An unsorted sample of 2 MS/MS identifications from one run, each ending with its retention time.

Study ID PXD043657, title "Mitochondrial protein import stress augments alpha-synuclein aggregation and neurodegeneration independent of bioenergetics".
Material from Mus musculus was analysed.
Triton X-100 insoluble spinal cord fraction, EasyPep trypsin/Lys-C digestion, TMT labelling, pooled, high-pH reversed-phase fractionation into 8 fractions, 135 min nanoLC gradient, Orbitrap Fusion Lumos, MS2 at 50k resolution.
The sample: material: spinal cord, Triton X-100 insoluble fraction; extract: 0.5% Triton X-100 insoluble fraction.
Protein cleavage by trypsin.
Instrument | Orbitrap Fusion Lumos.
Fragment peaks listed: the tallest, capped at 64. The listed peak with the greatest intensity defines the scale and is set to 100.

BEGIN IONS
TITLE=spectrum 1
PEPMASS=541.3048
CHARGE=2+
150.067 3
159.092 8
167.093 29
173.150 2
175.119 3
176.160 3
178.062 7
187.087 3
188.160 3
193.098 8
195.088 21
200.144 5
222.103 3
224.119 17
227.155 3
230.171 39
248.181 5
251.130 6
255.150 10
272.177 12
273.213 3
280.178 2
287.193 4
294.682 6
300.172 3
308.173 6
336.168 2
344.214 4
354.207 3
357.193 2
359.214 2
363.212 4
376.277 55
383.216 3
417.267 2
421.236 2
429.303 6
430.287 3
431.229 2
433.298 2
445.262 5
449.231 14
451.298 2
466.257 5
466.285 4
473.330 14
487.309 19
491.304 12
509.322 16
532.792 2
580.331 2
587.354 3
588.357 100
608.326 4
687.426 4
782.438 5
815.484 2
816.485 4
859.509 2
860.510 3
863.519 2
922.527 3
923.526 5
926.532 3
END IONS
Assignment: WLGHPDK[+229.1629] (fairly confident, 95%)
What each peak is: {"376.277": "y1", "491.304": "y2", "588.357": "y3", "363.212": "y4(2+)", "782.438": "y5", "300.172": "b2", "357.193": "b3", "354.207": "y4-18(2+)", "272.177": "a2", "532.792": "precursor-17(2+)", "308.173": "internal LGH", "159.092": "Imm-W", "230.171": "cleaved tag"}
RT (min): 35.8

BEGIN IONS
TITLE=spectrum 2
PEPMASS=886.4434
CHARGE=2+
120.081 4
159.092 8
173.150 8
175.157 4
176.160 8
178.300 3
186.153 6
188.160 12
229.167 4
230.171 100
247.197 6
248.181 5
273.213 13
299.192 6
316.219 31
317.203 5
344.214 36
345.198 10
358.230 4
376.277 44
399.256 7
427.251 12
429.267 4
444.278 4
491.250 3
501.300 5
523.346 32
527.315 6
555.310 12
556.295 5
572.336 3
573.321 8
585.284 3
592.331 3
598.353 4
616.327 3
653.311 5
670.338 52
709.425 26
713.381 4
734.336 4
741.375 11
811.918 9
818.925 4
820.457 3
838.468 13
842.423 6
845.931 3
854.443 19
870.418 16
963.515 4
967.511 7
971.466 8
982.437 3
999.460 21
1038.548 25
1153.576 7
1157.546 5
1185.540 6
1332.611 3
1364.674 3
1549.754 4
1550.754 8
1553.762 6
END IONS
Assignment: [+229.1629]-NM[+15.9949]QN[+0.9840]AEEWFK[+229.1629] (confident, 99%)
What each peak is: {"376.277": "y1", "523.346": "y2", "709.425": "y3", "838.468": "y4", "967.511": "y5", "1038.548": "y6", "1153.576": "y7", "344.214": "b1", "491.250": "b2", "734.336": "b4", "820.457": "y4-18", "1364.674": "y9-64", "427.251": "b2-64", "555.310": "b3-64", "670.338": "b4-64", "741.375": "b5-64", "870.418": "b6-64", "999.460": "b7-64", "1185.540": "b8-64", "1332.611": "b9-64", "316.219": "a1", "854.443": "precursor-64(2+)", "120.081": "Imm-F", "159.092": "Imm-W", "230.171": "cleaved tag"}
RT (min): 89.8